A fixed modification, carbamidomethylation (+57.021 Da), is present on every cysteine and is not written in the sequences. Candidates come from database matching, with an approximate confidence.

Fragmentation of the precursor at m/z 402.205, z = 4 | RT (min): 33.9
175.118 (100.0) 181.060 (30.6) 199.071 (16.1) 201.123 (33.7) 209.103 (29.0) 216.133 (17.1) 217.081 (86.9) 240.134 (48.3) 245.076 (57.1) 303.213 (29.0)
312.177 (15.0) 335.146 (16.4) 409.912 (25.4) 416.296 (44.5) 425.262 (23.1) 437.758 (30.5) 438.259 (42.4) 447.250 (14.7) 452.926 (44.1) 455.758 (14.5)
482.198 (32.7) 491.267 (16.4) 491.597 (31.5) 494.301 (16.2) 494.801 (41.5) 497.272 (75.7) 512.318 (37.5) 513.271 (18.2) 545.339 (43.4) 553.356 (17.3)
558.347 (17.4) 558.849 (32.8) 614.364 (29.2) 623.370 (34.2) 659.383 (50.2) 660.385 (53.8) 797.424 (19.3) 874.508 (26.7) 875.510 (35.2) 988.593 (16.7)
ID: HAGSEVDLDEKLHR, probability 99%
Modifications: none; Chemical formula: C67H108N22O24; Monoisotopic mass: 1604.7907 Da; Bonds covered: 9 of 13; Protein match: Anion exchange protein (A4K8Z5); Location: 397-410; Residues the ladder does not order: H1-A2, G3-E5, D9-E10
Peaks accounted for:
175.12,y1+
312.18,y2+
425.26,y3+
553.36,y4+
797.42,y6+
455.76,y7++
513.27,y8++
209.10,b2+
482.20,b5+
335.15,b4-H2O+

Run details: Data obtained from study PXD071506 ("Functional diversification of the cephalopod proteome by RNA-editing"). The study covers Homo sapiens and Doryteuthis pealeii. Proteins were cut into peptides with trypsin. Spectra from Orbitrap Exploris 480, fragmentation method HCD.